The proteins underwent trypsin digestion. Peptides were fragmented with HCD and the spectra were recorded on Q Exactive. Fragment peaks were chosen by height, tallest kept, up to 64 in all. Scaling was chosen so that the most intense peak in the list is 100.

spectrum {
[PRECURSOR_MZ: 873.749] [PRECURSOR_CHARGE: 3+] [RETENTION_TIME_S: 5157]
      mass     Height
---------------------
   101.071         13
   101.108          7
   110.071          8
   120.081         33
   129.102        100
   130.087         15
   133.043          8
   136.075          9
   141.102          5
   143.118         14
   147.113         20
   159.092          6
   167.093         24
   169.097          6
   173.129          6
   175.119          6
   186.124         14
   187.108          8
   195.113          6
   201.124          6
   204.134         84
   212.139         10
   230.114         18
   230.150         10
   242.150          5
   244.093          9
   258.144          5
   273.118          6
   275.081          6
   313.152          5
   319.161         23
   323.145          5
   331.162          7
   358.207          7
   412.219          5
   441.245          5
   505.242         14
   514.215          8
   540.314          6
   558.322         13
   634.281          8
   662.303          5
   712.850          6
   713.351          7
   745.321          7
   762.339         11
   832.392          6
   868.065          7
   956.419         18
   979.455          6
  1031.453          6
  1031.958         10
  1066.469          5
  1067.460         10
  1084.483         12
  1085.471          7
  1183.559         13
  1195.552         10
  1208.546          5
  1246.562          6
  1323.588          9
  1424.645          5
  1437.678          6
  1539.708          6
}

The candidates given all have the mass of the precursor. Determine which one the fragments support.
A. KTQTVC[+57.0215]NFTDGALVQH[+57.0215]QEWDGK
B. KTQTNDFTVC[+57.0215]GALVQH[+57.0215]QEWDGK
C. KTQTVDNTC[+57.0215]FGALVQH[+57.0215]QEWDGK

KTQTVC[+57.0215]NFTDGALVQH[+57.0215]QEWDGK, candidate A. Number of matched b and y ions: 21 for A, 17 for B and 19 for C.

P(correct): 90%
What each peak is:
147.113 → y1
204.134 → y2
319.161 → y3
505.242 → y4
634.281 → y5
762.339 → y6
956.419 → y7
1084.483 → y8
1183.559 → y9
712.850 → y12++
1539.708 → y13
1031.453 → y17++
230.150 → b2
358.207 → b3
558.322 → b5
832.392 → b7
979.455 → b8
1195.552 → b10
1323.588 → b12
662.303 → b12++
1208.546 → b20++
129.102 → y1-H2O
130.087 → y1-NH3
186.124 → y2-H2O
187.108 → y2-NH3
745.321 → y6-NH3
1066.469 → y8-H2O
1067.460 → y8-NH3
212.139 → b2-H2O
441.245 → b4-H2O
540.314 → b5-H2O
101.108 → a1
868.065 → parent-NH3+++
173.129 → internal TV-CO
201.124 → internal TV
230.114 → internal TQ
242.150 → internal GAL
244.093 → internal DGA
275.081 → internal C[+57.0215]N
313.152 → internal TQT-H2O
323.145 → internal QH[+57.0215]
331.162 → internal TQT
101.071 → Q immonium
110.071 → H immonium
120.081 → F immonium
133.043 → C(cam) immonium
159.092 → W immonium
713.351 → y12++ isotope
1031.958 → y17++ isotope